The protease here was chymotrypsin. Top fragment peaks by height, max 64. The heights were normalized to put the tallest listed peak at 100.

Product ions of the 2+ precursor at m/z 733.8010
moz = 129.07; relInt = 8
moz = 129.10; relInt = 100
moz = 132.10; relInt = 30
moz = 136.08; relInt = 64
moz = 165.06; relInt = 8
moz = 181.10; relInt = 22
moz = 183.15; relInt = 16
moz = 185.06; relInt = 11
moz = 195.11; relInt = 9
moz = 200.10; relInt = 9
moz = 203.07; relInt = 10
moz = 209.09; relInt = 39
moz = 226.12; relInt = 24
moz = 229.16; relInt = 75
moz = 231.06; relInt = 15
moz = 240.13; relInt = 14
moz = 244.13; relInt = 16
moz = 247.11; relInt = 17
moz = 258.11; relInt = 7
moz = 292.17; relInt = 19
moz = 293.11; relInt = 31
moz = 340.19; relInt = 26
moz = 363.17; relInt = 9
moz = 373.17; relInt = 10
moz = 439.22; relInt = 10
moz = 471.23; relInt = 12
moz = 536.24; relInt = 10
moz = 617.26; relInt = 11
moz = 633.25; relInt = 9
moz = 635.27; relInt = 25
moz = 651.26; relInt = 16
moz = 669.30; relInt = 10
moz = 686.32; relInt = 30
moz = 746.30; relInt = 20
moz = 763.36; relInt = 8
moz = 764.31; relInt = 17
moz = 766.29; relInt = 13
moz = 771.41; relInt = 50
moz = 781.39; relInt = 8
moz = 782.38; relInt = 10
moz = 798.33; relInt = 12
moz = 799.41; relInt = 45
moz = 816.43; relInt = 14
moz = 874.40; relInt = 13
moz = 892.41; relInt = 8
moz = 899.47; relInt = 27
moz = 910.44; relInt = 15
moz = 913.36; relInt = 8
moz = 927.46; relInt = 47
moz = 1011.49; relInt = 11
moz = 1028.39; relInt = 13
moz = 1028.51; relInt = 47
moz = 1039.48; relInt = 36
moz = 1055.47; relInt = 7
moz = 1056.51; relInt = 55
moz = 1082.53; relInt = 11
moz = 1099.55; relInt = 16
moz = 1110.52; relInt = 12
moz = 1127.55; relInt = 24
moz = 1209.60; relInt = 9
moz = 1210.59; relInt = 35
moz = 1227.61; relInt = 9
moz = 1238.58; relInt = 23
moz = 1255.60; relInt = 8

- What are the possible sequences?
  DDYKEDFDKEY
Confidence in the match: confident, 99%
Close rivals: none in contention

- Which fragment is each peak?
  136.08  Y immonium
293.11  y2-H2O
651.26  b5
231.06  b2
766.29  b6
1028.39  b8
798.33  y6-H2O
203.07  a2
536.24  y4-H2O
439.22  y3
633.25  b5-H2O
913.36  b7
1055.47  y8-H2O

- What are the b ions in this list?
  b2, b5, b6, b7 and b8.

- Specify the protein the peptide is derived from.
  Cathepsin L-like (cpl-1, O45734), residues 33 to 43.

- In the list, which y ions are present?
  y3.

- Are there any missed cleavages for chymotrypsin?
  The peptide has 2, after Y3 and F7.